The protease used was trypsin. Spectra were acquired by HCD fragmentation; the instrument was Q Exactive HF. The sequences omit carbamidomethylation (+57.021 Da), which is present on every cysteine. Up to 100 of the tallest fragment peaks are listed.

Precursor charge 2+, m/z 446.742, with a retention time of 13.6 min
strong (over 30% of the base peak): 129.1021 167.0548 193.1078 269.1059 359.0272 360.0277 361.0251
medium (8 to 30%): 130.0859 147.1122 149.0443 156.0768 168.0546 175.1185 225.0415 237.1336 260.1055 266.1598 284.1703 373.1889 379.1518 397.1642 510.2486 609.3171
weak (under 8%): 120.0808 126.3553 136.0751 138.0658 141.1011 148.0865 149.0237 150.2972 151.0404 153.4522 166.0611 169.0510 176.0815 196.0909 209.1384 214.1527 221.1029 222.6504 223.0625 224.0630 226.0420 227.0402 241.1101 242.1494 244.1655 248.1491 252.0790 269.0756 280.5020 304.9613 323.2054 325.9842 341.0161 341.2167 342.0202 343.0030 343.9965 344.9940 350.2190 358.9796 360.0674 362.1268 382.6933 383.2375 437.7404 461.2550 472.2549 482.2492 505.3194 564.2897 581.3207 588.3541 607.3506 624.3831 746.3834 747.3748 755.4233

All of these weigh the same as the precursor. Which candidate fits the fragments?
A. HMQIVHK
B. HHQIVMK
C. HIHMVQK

HMQIVHK, listed as A. Totals of matched b and y ions: 10 for A, 3 for B and 3 for C.

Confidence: 99%
Assigned peaks: 147.1122 y1 +K | 284.1703 y2 +H | 383.2375 y3 +V | 624.3831 y5 +QI | 755.4233 y6 +M | 269.1059 b2 +HM | 397.1642 b3 +Q | 510.2486 b4 +I | 609.3171 b5 +V | 746.3834 b6 +H | 129.1021 y1-H2O | 130.0859 y1-NH3 | 266.1598 y2-H2O | 607.3506 y5-NH3 | 379.1518 b3-H2O | 241.1101 a2 | 581.3207 a5 | 437.7404 precursor-H2O(2+) | 341.2167 int. QIV | 350.2190 int. IVH | 373.1889 int. MQI | 472.2549 int. MQIV